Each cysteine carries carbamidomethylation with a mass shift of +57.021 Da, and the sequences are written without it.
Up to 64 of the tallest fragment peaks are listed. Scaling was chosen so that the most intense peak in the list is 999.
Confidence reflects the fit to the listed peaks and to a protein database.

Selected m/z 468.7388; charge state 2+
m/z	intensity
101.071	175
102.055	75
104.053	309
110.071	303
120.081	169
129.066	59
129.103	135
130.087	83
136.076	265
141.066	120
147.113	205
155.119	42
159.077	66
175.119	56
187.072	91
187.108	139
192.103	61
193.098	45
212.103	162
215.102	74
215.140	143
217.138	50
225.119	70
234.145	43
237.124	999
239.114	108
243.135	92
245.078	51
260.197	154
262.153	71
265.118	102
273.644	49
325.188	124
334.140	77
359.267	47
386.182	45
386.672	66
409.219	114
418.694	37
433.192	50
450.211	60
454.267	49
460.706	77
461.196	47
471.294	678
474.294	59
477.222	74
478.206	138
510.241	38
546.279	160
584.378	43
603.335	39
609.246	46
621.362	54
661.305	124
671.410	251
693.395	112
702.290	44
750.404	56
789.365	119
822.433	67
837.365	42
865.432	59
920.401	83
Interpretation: ADEFDVIK, probability 0.90
Elemental formula: C42H65N9O15
Mass error: +3.2 ppm
Explained intensity: 16%
Residues whose order the peaks leave open: none
Peak labels:
immonium E: 102.06
immonium F: 120.08
y1-H2O+: 129.10
y1-NH3+: 130.09
y1+: 147.11
a2+: 159.08
b2+: 187.07
y2+: 260.20
y3+: 359.27
y4+: 474.29
y5+: 621.36
y6+: 750.40
y7+: 865.43
Apparently also in the isolation window: QQTHMLDVMQDHFSR, 4+, precursor 468.97. Ions: y1+ 175.12, y2+ 262.15, y3+ 409.22, y4+ 546.28, y5+ 661.31, y6+ 789.37, y7+ 920.40

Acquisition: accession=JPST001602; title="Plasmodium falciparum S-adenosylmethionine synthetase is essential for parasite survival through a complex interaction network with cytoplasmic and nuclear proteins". Sample details: organism: Plasmodium falciparum; strain: NF54; extract: streptavidin pull-down of biotinylated proteins; method: nanoLC-MS/MS Orbitrap Exploris 480 DDA positive mode. Proteins were cut into peptides with trypsin. Fragmentation was carried out by HCD.